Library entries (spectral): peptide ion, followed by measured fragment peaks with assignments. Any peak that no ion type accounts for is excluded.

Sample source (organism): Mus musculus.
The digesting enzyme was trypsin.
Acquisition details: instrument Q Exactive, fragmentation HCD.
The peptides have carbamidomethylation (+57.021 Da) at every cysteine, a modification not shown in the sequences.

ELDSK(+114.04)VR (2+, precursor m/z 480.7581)
72.08	24	imm V
84.04	11	imm E-H2O
86.10	61	imm L/I
88.04	14	imm D
102.06	11	a1
175.07	5	DS-CO internal
175.12	47	y1
203.07	5	DS internal
215.14	81	a2
225.12	32	b2-H2O
243.13	7	b2
274.19	48	y2
302.18	8	y4²⁺
340.15	14	b3-H2O
359.69	7	y5²⁺
471.75	14	p-H2O²⁺
516.33	22	y3
603.36	45	y4
700.38	5	y5-H2O
718.38	100	y5
P(correct): 98%

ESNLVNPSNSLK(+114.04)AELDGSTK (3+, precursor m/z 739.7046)
157.10	5	PS-CO internal
185.09	5	PS internal
185.16	25	LV-CO internal
189.09	5	a2
199.07	13	b2-H2O
200.14	13	NL-CO internal
201.12	5	SL internal
202.08	6	SN internal
212.10	7	NP internal
213.16	6	LV internal
228.13	12	NL internal
248.16	6	y2
281.12	7	NPS-H2O internal
299.13	5	NPS internal
313.11	75	b3-H2O
328.23	4	LK(+114.04)-CO internal
331.12	30	b3
356.23	6	LK(+114.04) internal
392.21	23	y4
398.20	31	VNPS internal
416.22	16	a4
426.20	39	b4-H2O
444.21	15	b4
507.24	16	y5
525.27	5	b5-H2O
620.32	19	y6
723.87	6	y13-NH3²⁺
731.35	14	y7-H2O
749.37	21	y7
771.89	17	y14-H2O²⁺
772.39	19	y14-NH3²⁺
780.90	100	y14²⁺
820.40	67	y8
829.41	19	y15-NH3²⁺
837.92	41	y15²⁺
887.47	10	y16²⁺
1062.54	30	y9
1175.63	7	y10
1262.65	16	y11
1376.70	6	y12
1560.78	6	y14
P(correct): 99%

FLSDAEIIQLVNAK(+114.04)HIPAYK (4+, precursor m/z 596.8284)
201.09	7	AE internal
201.12	26	LS internal
203.07	18	SD internal
214.15	7	IQ-CO internal
233.16	70	a2
242.15	29	IQ internal
261.16	20	b2
274.10	17	SDA internal
310.17	27	y2
314.17	7	AEI internal
316.11	8	DAE internal
355.23	6	IIQ internal
364.19	17	y3-NH3
381.21	6	y3
403.14	26	SDAE internal
478.27	100	y4
493.29	6	K(+114.04)HI internal
534.26	6	b5
578.32	23	y9²⁺
591.35	7	y5
627.85	41	y10²⁺
635.30	5	a6
645.29	15	b6-H2O
663.30	30	b6
684.39	48	y11²⁺
728.41	19	y6
739.91	56	y12-NH3²⁺
748.42	31	y12²⁺
758.37	5	b7-H2O
776.38	18	b7
804.96	36	y13²⁺
861.50	8	y14²⁺
970.54	5	y7
1041.58	5	y8
1155.63	23	y9
1254.69	7	y10
P(correct): 99%

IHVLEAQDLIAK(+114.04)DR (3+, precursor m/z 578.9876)
175.12	12	y1
185.16	2	VL-CO internal
200.10	3	AQ internal
201.12	6	DL-CO internal
213.16	2	VL internal
229.12	2	DL internal
237.13	2	HV internal
244.09	3	QD internal
251.15	20	b2
290.15	6	y2
315.13	5	AQD internal
332.19	2	b6²⁺
350.22	18	b3
358.70	3	y5²⁺
396.22	2	b7²⁺
413.24	1	VLEA internal
453.74	7	b8²⁺
463.30	9	b4
532.28	19	y3
564.35	2	a5
586.29	3	y4-NH3
592.34	21	b5
603.32	100	y4
663.38	16	b6
699.38	2	y5-NH3
716.40	60	y5
791.44	5	b7
829.49	12	y6
889.44	3	b8-NH3
906.47	50	b8
944.51	16	y7
991.55	2	a9
1019.55	16	b9
P(correct): 99%